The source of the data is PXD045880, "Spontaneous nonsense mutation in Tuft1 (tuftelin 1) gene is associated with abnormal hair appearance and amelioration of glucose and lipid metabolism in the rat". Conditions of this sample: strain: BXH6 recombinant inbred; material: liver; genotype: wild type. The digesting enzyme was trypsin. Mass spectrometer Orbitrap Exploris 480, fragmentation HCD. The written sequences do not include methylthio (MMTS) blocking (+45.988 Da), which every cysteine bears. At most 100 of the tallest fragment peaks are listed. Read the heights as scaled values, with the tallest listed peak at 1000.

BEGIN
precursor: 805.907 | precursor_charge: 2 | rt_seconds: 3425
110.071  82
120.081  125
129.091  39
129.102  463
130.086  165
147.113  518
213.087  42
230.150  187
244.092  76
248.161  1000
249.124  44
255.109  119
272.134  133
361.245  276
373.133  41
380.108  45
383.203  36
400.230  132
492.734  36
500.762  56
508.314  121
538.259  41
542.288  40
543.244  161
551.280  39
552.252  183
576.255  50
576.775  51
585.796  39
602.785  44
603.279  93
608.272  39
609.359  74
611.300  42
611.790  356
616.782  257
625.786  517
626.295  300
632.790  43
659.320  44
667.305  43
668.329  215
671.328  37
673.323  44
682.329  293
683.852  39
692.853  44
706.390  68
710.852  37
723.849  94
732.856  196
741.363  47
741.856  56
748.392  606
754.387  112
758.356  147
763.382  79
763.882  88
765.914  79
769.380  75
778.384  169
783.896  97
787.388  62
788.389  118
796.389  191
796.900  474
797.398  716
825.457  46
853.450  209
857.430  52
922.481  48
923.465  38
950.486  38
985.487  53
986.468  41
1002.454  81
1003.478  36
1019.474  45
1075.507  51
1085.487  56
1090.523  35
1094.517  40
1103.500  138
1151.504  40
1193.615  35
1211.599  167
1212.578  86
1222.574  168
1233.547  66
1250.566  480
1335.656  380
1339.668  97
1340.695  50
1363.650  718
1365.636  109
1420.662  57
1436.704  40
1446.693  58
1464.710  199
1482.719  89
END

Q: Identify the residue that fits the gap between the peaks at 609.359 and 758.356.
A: Between the peaks lies a gap of 148.997, matching cysteine (C) with methylthio (MMTS) blocking, for which the residue mass is 148.997.

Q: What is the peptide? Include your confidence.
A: {"DRKPEQVCTFITK": 0.99}

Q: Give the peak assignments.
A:
y1: 147.113
y2: 248.161
y3: 361.245
y4: 508.314
y5: 609.359
y6: 758.356
y7: 857.430
y8: 985.487
y11: 1339.668
y12++: 748.392
b2: 272.134
b3: 400.230
b6: 754.387
b7: 853.450
b8: 1002.454
b9: 1103.500
b9++: 552.252
b10: 1250.566
b10++: 625.786
b11: 1363.650
b11++: 682.329
b12: 1464.710
b12++: 732.856
y1-H2O: 129.102
y1-NH3: 130.086
y2-H2O: 230.150
b2-NH3: 255.109
b3-NH3: 383.203
b9-H2O: 1085.487
b9-H2O++: 543.244
b10-NH3: 1233.547
b10-H2O++: 616.782
b11-H2O++: 673.323
b12-H2O: 1446.693
b12-H2O++: 723.849
a7: 825.457
a9: 1075.507
a10: 1222.574
a11: 1335.656
a12: 1436.704
precursor-H2O++: 796.900
precursor-NH3++: 797.398
internal-TF: 249.124
Imm-F: 120.081

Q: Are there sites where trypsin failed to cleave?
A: The missed-cleavage count is 1, with no cut after R2.

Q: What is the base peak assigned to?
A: At m/z 248.161 the ion is y2, which denotes the last 2 residues (TK), charge 1+.

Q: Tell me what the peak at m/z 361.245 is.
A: The signal at m/z 361.245 corresponds to y3, namely the last 3 residues (ITK), charge 1+.

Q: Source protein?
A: Dipeptidyl peptidase 4 (Dpp4, P14740), residues 388 to 400.